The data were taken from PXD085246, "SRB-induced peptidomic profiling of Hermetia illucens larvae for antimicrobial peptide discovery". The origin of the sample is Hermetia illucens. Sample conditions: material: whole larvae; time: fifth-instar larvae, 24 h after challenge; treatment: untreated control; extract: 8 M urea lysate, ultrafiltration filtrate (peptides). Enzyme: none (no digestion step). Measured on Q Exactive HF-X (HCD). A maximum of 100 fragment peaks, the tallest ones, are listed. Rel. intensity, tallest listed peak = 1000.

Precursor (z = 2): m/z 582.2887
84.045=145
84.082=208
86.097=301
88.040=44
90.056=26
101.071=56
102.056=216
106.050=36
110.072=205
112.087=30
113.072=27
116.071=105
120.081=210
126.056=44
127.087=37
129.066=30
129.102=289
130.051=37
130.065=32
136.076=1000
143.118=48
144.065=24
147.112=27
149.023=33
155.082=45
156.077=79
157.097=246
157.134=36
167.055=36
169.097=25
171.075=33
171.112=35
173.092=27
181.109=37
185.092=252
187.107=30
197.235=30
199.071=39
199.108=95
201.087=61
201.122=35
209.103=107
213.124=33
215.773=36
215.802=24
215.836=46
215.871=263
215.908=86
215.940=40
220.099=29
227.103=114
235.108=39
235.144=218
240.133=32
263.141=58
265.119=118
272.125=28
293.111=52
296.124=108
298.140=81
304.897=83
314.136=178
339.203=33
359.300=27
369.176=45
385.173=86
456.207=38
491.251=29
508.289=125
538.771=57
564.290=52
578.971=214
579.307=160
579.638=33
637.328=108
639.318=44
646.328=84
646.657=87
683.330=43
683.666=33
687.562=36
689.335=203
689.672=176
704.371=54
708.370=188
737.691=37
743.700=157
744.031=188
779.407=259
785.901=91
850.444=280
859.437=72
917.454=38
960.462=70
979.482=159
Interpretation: SPEAAAEVRSF
Confidence: near certain, 99%
Modified residues: none
Chemical formula: C50H78N14O18
Theoretical neutral mass: 1162.5619 Da
Precursor mass error: +0.9 ppm
Backbone bonds with an ion: 7 of 10
Assigned peaks: 850.444 (y8+), 779.407 (y7+), 185.092 (b2+), 157.097 (a2+), 102.056 (imm. E), 120.081 (imm. F), 708.370 (y6+), 314.136 (b3+), 979.482 (y9+), 84.045 (imm. E-H2O), 508.289 (y4+), 296.124 (b3-H2O+), 637.328 (y5+), 385.173 (b4+), 298.140 (int. PEA), 538.771 (y10++), 369.176 (int. PEAA), 235.108 (y2-H2O+), 456.207 (b5+), 112.087 (imm. R-NH3), 272.125 (int. EAA)